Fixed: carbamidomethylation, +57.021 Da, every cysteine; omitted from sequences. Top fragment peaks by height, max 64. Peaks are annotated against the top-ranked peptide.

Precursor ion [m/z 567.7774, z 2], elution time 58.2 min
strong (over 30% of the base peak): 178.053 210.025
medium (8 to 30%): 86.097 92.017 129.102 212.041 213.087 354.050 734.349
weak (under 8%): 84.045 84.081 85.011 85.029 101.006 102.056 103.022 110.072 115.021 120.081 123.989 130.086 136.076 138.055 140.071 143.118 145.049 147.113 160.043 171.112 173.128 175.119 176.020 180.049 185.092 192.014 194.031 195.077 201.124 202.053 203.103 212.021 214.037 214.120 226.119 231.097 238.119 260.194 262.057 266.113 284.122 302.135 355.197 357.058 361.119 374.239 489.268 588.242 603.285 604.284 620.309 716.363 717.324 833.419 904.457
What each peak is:
imm(E-18): 84.045
imm(K-17): 84.081
imm(L/I): 86.097
a1: 102.056
y1-18: 129.102
y1-17: 130.086
y1: 147.113
a2: 203.103
b2-18: 213.087
b2: 231.097
y2: 260.194
b3-18: 284.122
b3: 302.135
int. NMD: 361.119
y3: 374.239
y4: 489.268
y5-17: 603.285
y5: 620.309
y6-17: 717.324
y6: 734.349
y7: 833.419
y8: 904.457
Call: ETAVNMDNIK (0.99)
Precursor error: +1.4 ppm
Share of listed intensity explained: 30%
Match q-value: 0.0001
Protein match: Hyrax (hyx, Q9VHI1)
Protein positions: 162-171
Protein's organism: Drosophila melanogaster
Observed mass: 1133.540 Da

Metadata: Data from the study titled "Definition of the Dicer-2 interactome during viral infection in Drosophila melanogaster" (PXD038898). Species: Drosophila melanogaster. Sample details: material: whole adult flies; extract: anti-GFP immunoprecipitate. Protease: trypsin. What were the spectra measured on? Q Exactive.